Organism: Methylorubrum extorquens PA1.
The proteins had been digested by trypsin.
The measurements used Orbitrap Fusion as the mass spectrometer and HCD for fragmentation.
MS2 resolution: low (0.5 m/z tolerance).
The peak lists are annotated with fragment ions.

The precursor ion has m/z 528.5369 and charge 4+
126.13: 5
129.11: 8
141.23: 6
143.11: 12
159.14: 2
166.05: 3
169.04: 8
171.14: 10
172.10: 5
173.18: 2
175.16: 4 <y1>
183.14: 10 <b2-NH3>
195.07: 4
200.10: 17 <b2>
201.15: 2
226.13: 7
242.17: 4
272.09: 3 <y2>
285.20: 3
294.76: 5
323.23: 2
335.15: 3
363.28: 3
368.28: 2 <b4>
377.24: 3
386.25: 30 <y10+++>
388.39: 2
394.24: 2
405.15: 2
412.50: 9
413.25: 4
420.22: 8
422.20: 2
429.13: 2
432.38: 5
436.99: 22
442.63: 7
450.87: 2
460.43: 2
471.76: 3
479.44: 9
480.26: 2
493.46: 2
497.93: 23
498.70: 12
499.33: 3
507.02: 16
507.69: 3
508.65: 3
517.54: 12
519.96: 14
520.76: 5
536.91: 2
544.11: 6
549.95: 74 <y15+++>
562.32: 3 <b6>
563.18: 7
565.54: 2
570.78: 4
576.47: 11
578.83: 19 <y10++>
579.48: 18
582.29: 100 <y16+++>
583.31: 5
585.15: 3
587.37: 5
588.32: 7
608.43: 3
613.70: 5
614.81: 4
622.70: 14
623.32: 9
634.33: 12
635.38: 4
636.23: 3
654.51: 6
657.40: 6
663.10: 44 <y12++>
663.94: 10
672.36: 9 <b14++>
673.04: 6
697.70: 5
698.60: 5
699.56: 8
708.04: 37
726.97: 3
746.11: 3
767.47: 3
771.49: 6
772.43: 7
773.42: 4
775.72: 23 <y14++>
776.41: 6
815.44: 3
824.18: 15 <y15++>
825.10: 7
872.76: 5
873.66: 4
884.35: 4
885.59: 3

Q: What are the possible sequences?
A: AQPAPPPQPAPGYARPSRPR [0.99]